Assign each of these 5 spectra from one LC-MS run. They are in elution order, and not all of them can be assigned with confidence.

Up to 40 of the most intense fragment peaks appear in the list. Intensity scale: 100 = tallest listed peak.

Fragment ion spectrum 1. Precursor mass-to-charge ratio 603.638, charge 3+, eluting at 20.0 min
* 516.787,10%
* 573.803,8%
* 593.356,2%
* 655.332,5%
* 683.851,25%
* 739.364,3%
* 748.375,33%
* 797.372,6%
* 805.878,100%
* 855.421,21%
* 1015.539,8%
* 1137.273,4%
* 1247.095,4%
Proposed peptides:
1) VVDEQHK[Acetyl]HC[Carbamidomethyl]SPRFK, 65%
2) VVDEQHKHC[Carbamidomethyl]SPRFK[Acetyl], 25%
The fragments leave the site open.
Fragment assignments (top candidate):
  683.851 y10^2
  739.364 y11-H2O^2
  748.375 y11^2
  797.372 y12-NH3^2
  805.878 y12^2
  855.421 y13^2

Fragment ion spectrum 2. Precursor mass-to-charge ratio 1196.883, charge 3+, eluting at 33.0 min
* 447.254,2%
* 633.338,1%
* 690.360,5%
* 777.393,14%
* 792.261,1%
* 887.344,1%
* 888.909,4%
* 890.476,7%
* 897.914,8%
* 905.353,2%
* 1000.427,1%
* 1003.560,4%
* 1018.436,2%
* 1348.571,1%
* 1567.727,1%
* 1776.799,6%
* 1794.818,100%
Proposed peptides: no reliable match

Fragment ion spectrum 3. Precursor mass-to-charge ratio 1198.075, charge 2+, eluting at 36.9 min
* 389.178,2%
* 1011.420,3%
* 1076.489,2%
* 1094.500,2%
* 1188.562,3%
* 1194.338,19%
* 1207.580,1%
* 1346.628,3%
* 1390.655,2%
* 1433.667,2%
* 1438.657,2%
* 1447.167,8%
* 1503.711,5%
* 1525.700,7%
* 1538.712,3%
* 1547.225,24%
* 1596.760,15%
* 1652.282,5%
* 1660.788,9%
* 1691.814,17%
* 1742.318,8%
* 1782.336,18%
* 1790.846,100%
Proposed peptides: none found

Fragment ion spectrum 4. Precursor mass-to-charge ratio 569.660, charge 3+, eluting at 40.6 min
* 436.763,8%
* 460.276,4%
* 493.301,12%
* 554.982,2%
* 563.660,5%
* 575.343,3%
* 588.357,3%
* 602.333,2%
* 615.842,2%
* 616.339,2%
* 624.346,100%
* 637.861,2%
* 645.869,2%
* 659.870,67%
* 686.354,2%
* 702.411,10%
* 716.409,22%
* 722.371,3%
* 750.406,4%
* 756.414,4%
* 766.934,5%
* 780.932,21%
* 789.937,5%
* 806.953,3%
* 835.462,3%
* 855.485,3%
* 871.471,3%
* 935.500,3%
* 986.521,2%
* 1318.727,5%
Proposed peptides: unassigned

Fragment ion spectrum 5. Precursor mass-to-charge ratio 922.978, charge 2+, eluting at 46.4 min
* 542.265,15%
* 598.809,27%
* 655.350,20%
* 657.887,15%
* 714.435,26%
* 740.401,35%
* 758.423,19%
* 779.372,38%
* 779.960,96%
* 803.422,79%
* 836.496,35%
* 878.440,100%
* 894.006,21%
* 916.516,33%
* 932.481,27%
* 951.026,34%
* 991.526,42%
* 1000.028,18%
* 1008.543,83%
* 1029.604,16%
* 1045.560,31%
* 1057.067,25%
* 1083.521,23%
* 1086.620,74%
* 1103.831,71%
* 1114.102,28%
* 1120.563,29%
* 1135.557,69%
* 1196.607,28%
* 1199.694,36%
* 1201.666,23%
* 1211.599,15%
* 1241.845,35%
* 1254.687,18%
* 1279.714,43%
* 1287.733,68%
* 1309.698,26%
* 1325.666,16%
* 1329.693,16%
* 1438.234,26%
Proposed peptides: unknown

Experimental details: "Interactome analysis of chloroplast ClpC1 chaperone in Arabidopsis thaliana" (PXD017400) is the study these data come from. The biological source of the sample is Arabidopsis thaliana. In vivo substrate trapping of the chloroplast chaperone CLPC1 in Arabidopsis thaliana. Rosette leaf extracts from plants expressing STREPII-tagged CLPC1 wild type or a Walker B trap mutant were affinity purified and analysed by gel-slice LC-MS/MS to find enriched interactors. The protein sample was treated with trypsin for digestion. The instrument was Q Exactive.